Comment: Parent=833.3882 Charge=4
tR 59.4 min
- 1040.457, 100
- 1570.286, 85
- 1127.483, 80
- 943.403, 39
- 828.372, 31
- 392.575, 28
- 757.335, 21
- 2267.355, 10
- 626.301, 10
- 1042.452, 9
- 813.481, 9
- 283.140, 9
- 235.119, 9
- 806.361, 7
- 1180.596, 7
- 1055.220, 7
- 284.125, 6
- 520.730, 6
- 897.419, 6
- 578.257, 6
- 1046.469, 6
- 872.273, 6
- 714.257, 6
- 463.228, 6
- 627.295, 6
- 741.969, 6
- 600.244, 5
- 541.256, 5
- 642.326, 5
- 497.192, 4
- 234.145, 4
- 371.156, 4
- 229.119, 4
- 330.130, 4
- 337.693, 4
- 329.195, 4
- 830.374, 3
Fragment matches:
* 229.119 = int DL
* 235.119 = int PH
* 283.140 = b3-NH3+
* 284.125 = int PDA
* 371.156 = int SPDA
* 463.228 = b4+
* 520.730 = y9++
* 578.257 = b5+
* 600.244 = int PDAMAN
* 626.301 = y5+
* 757.335 = y6+
* 806.361 = b7+
* 828.372 = y7+
* 943.403 = y8+
* 1040.457 = y9+
* 1127.483 = y10+
Potential peptides:
- NGKYDLDFKNPHSAESTWLSPDAMANMYK - strong, 90%
Modifications: none; Molecular formula: C147H216N38O47S2; Calculated monoisotopic mass: 3329.5121 Da; Precursor error: +3.5 ppm; Share of listed intensity explained: 61%; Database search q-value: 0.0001; Observed mass: 3329.524 Da; Residues whose order the peaks leave open: N1-Y4, L6-D7, F8-L19, A25-K29

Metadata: Sample source (organism): Schistosoma mansoni. The digesting enzyme was trypsin.